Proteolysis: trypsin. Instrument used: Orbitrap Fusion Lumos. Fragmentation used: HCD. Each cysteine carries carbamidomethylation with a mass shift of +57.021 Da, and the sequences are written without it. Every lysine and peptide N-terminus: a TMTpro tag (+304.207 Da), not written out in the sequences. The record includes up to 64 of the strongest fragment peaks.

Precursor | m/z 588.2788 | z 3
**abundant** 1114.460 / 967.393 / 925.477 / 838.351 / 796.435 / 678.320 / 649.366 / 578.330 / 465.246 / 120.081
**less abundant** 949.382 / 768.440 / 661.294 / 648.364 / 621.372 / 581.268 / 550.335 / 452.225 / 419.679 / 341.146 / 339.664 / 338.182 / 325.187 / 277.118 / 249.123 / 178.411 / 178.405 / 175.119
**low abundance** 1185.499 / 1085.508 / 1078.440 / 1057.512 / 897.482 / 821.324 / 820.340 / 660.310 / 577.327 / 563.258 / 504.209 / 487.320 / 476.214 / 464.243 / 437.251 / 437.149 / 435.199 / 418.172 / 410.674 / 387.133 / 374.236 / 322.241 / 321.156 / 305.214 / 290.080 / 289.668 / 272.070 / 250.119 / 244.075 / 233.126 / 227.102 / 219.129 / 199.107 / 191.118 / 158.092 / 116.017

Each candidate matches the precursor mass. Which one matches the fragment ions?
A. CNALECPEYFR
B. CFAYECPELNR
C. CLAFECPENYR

Candidate C: CLAFECPENYR.

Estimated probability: 99%
Fragment ions:
m/z 175.119: y1
m/z 338.182: y2
m/z 452.225: y3
m/z 581.268: y4
m/z 678.320: y5
m/z 339.664: y5++
m/z 838.351: y6
m/z 419.679: y6++
m/z 967.393: y7
m/z 1114.460: y8
m/z 1185.499: y9
m/z 465.246: b1
m/z 578.330: b2
m/z 649.366: b3
m/z 796.435: b4
m/z 925.477: b5
m/z 1085.508: b6
m/z 158.092: y1-NH3
m/z 321.156: y2-NH3
m/z 435.199: y3-NH3
m/z 563.258: y4-H2O
m/z 660.310: y5-H2O
m/z 661.294: y5-NH3
m/z 820.340: y6-H2O
m/z 821.324: y6-NH3
m/z 410.674: y6-H2O++
m/z 949.382: y7-H2O
m/z 437.251: a1
m/z 550.335: a2
m/z 621.372: a3
m/z 768.440: a4
m/z 897.482: a5
m/z 1057.512: a6
m/z 199.107: internal-PE-CO
m/z 227.102: internal-PE
m/z 249.123: internal-FE-CO
m/z 272.070: internal-EC-H2O
m/z 277.118: internal-FE
m/z 290.080: internal-EC
m/z 341.146: internal-PEN
m/z 387.133: internal-ECP
m/z 437.149: internal-FEC
m/z 504.209: internal-PENY
m/z 120.081: imm(F)
m/z 305.214: tag ion